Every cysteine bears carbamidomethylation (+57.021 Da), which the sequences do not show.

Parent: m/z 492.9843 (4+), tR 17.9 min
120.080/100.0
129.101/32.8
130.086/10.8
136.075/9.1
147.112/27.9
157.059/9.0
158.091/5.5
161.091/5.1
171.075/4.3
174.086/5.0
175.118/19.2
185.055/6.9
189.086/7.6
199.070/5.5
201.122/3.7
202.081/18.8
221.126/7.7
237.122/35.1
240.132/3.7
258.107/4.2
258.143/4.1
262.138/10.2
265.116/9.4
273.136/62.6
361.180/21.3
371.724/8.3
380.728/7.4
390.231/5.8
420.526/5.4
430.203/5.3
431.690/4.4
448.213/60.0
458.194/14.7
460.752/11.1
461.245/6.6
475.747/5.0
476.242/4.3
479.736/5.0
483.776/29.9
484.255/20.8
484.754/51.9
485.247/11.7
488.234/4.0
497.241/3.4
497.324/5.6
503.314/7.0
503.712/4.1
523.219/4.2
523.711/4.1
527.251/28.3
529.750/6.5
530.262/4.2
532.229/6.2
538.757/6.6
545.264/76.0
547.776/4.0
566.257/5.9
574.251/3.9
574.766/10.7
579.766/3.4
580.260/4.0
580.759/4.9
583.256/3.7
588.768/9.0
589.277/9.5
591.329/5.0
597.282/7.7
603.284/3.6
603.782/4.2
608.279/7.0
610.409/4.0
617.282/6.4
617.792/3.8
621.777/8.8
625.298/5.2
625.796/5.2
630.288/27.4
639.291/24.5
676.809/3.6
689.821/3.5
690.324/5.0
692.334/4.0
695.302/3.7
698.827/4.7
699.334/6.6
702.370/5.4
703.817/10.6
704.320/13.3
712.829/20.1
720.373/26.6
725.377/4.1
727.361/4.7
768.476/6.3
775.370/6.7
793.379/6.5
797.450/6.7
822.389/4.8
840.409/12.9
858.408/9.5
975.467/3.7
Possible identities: {"SNTDGHKEHGITFPSGER": "99%"}
Formula: C82H125N27O30
Theoretical neutral mass: 1967.9086 Da
Precursor error: -0.2 ppm
Matched intensity: 48%
Cleavages seen: 9 of 17
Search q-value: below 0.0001
Assignments:
120.080  imm(F)
158.091  y1-NH3
174.086  a2
175.118  y1
185.055  b2-NH3
202.081  b2
240.132  KE-H2O internal
258.143  KE internal
273.136  y5++
361.180  y3
430.203  y4-H2O
448.213  y4
503.712  b9++
523.219  b10-H2O++
523.711  b10-NH3++
527.251  y5-H2O
532.229  b10++
545.264  y5
579.766  b11-H2O++
580.260  b11-NH3++
580.759  b11-NH3++ isotope
588.768  b11++
630.288  b12-H2O++
639.291  b12++
692.334  y6
703.817  b13-H2O++
704.320  b13-NH3++
712.829  b13++
775.370  y7-H2O
793.379  y7

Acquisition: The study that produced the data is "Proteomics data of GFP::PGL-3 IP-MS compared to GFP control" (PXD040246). The sample was taken from Caenorhabditis elegans. Sample details: material: embryos; treatment: heat stress (26 °C); extract: GFP-Trap immunoprecipitation. The protein sample was treated with trypsin for digestion. The fragmentation method was HCD, and the measurements were made on Orbitrap Exploris 480.